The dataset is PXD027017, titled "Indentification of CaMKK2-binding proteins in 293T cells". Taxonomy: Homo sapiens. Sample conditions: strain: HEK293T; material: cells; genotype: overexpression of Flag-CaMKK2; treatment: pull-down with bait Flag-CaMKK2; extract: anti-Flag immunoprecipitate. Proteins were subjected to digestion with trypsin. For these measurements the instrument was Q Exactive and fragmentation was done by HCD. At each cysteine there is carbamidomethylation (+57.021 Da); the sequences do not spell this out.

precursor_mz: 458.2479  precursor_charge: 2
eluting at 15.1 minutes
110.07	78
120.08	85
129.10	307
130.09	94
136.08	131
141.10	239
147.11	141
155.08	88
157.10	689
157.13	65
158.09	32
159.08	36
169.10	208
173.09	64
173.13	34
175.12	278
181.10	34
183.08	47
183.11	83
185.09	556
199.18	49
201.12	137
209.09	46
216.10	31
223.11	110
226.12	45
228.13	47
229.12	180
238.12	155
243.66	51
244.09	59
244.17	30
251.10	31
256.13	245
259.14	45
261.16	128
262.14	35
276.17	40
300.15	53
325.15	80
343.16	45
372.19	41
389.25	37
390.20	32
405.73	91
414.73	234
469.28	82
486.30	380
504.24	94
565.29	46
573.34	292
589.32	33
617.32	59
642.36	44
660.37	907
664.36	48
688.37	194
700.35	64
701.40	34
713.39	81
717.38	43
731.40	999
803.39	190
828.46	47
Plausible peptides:
1. SPASSPLTR | very strong
PTMs: none
Precursor mass error: -1.0 ppm
Bonds covered: 8 of 8
Protein match: Proline/serine-rich coiled-coil protein 1 (PSRC1, Q6PGN9)
Position in protein: 186-194
Organism: Homo sapiens
Precursor neutral mass: 914.481 Da
Peak identities:
110.07	78 = none
120.08	85 = none
129.10	307 = none
130.09	94 = none
136.08	131 = none
141.10	239 = PA-CO internal
147.11	141 = none
155.08	88 = none
157.10	689 = a2
157.13	65 = none
158.09	32 = y1-NH3
159.08	36 = AS internal
169.10	208 = PA internal
173.09	64 = none
173.13	34 = none
175.12	278 = y1
181.10	34 = none
183.08	47 = none
183.11	83 = none
185.09	556 = b2
199.18	49 = none
201.12	137 = none
209.09	46 = none
216.10	31 = none
223.11	110 = none
226.12	45 = none
228.13	47 = a3
229.12	180 = none
238.12	155 = b3-H2O
243.66	51 = y4²⁺
244.09	59 = none
244.17	30 = none
251.10	31 = none
256.13	245 = b3
259.14	45 = y2-NH3
261.16	128 = none
262.14	35 = none
276.17	40 = y2
300.15	53 = none
325.15	80 = b4-H2O
343.16	45 = b4
372.19	41 = none
389.25	37 = y3
390.20	32 = none
405.73	91 = y8-H2O²⁺
414.73	234 = y8²⁺
469.28	82 = y4-NH3
486.30	380 = y4
504.24	94 = none
565.29	46 = none
573.34	292 = y5
589.32	33 = none
617.32	59 = none
642.36	44 = y6-H2O
660.37	907 = y6
664.36	48 = none
688.37	194 = none
700.35	64 = none
701.40	34 = none
713.39	81 = y7-H2O
717.38	43 = none
731.40	999 = y7
803.39	190 = none
828.46	47 = y8